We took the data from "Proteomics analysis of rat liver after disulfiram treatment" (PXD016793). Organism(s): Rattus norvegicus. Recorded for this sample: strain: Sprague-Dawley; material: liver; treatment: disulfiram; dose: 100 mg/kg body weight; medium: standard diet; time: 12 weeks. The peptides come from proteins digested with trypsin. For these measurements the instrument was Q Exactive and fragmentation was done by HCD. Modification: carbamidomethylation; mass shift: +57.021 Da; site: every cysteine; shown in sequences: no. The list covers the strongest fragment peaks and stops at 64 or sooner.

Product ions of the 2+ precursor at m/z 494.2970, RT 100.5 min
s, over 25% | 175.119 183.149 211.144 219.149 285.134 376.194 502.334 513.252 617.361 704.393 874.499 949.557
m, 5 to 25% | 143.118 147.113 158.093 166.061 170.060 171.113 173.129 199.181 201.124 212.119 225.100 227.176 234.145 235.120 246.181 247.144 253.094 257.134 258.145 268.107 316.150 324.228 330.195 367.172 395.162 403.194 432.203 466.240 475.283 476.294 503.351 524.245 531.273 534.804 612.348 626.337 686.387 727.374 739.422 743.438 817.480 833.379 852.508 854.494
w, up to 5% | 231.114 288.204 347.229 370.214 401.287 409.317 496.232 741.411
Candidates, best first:
  LGLKDSQVK (prob. 98%)
Molecular formula: C43H78N12O14
Theoretical neutral mass: 986.5760 Da
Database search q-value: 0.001
Protein: Homeobox protein DBX1 (Dbx1, Q5NSW5)
Protein positions: 218-226
Protein's organism: Rattus norvegicus
Ion assignments:
| m/z | ion |
|---|---|
| 147.113 | y1 |
| 246.181 | y2 |
| 704.393 | y6 |
| 817.480 | y7 |
| 874.499 | y8 |
| 171.113 | b2 |
| 686.387 | y6-H2O |
| 143.118 | a2 |